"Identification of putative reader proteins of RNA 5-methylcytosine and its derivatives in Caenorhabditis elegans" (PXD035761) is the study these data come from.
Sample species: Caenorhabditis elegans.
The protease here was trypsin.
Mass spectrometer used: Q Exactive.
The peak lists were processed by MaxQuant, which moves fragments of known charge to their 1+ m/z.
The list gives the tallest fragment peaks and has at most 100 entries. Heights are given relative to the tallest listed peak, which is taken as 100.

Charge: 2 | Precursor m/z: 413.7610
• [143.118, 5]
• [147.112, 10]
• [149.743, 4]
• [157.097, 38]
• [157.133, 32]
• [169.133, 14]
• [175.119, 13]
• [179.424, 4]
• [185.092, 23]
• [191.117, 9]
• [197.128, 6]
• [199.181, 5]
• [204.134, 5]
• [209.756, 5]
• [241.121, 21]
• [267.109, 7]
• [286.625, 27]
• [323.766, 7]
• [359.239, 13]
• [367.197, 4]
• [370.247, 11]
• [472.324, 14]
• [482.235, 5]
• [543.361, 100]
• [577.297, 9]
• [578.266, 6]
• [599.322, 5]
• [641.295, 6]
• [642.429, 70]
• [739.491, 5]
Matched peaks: 175.119 [y1 +R], 359.239 [y3 +AL], 472.324 [y4 +I], 543.361 [y5 +A], 642.429 [y6 +V], 370.247 [y7++ +P], 185.092 [b2 +SP], 157.097 [a2], 169.133 [int PV-CO], 197.128 [int PV]
Putative peptide: SPVAIALR (confidence 0.70); alternatively SPVALAIR (confidence 0.25)
I/L variants: identical fragment masses.
Neutral mass: 825.507 Da